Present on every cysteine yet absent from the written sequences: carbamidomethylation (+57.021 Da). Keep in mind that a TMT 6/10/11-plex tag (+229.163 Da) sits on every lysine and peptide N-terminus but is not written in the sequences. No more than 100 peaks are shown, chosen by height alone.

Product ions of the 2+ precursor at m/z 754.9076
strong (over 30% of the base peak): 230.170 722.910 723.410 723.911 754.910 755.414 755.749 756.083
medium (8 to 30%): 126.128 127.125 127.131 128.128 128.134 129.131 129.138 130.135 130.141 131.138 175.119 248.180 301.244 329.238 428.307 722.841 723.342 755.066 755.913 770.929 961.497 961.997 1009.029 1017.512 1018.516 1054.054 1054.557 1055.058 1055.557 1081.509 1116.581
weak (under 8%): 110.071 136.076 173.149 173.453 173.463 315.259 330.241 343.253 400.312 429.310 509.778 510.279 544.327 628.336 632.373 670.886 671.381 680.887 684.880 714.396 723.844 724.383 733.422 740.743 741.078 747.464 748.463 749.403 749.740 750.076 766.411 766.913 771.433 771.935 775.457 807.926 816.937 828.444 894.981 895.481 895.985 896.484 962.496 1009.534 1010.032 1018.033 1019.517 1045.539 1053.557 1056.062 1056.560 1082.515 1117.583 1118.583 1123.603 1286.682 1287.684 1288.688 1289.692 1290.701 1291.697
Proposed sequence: VVPSYM(ox)QAVNR
Conf.: very high, 99%
PTMs: oxidation on M6 | Chemical formula: C63[13C]4H110N17[15N]O19S | Precursor error: -0.9 ppm | Protein: Importin-4 (IPO4, Q8TEX9) | Position in protein: 751-761 | Order taken from the database: P3-Y5, M6-N10
Annotation:
reporter ion 126.128
reporter ion 127.125
reporter ion 127.131
reporter ion 128.128
reporter ion 128.134
reporter ion 129.131
reporter ion 129.138
reporter ion 130.135
reporter ion 130.141
reporter ion 131.138
imm(Y) 136.076
y(1) 175.119
tag ion 230.170
a(1) 301.244
b(1) 329.238
b(1) iso1 330.241
a(2) 400.312
b(2) 428.307
b(2) iso1 429.310
p-64^2+ 722.910
p-64^2+ iso1 723.410
p-64^2+ iso2 723.911
a(5) 747.464
a(5) iso1 748.463
p^2+ 754.910
b(5) 775.457
y(9)-64 1017.512
y(9)-64 iso1 1018.516
y(9)-64 iso2 1019.517
y(9) 1081.509
y(9) iso1 1082.515
y(10)-64 1116.581
y(10)-64 iso1 1117.583
y(10)-64 iso2 1118.583

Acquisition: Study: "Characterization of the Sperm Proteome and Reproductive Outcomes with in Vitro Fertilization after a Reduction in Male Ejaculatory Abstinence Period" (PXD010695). The material is from Homo sapiens. Sample conditions: material: sperm from semen; clinical group: normal. Digestion: trypsin. Measured on Orbitrap Fusion (HCD).